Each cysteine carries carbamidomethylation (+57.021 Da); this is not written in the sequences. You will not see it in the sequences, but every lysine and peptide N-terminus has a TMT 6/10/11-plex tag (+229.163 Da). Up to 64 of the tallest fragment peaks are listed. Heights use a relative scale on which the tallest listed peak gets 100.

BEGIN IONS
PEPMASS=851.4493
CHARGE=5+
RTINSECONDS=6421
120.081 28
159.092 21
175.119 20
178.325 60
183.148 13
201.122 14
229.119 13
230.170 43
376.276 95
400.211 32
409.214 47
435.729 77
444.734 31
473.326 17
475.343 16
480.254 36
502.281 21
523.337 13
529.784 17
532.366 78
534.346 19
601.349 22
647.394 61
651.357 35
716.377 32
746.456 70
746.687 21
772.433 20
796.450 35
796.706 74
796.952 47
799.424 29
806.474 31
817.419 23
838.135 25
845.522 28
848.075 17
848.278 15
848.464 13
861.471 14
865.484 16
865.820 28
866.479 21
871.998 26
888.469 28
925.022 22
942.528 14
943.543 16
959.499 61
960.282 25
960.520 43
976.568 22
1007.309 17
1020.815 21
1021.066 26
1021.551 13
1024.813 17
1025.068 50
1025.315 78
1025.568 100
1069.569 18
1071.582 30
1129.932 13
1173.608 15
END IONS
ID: GTGGVDTAAVGGVFDVSNADRLGFSEVELVQMVVDGVK
Match confidence: 90%
Molecular formula: C180[13C]8H304N46[15N]2O61S | Monoisotopic mass: 4252.2091 Da | From protein: Creatine kinase B-type (CKB, P12277)
Fragment ions: 376.276 is y1 | 532.366 is y3 | 746.456 is y5 | 959.499 is b9 | 647.394 is y4 | 230.170 is whole tag | 716.377 is b6 | 799.424 is b7-H2O | 888.469 is b8 | 845.522 is y6 | 120.081 is imm F | 817.419 is b7 | 976.568 is y7 | 601.349 is b5 | 502.281 is b4 | 475.343 is y2 | 1173.608 is b23++

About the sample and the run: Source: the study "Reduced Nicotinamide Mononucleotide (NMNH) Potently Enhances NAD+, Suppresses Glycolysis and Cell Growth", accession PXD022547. Sample: Homo sapiens. Experimental condition: material: cultured cells. The peptides result from digestion with trypsin. Data were collected with HCD fragmentation on Orbitrap Fusion Lumos.